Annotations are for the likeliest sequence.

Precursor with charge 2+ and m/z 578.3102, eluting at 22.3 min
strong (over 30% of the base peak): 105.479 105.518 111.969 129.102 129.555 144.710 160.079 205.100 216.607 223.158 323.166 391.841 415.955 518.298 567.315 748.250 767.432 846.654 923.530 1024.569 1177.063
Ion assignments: 567.32 -> y(5), 767.43 -> y(7) +SL, 923.53 -> y(9) +GV, 1024.57 -> y(10) +T, 129.10 -> y(1)-H2O, 205.10 -> a(2)
Likeliest peptide: MTGVSLYSVAK
ID confidence: 90%
Elemental formula: C51H86N12O16S
Mass error: +4.6 ppm
Explained intensity: 38%
Bonds covered: 4 of 10
Protein: DAK2 domain-containing protein (CPZ25_006650, A0A4P9C6I4)
Observed mass: 1154.606 Da

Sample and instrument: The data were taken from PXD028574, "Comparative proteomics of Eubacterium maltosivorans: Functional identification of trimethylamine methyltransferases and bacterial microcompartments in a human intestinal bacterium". In terms of species, the sample is from Eubacterium maltosivorans. Sample conditions: material: cells; medium: basal medium with 2.5 g/L peptone and 2.5 g/L yeast extract; treatment: carnitine; dose: 20 mM; time: late exponential phase. Proteolysis was carried out with trypsin. Note that the data were acquired on Orbitrap Exploris 480 with HCD fragmentation.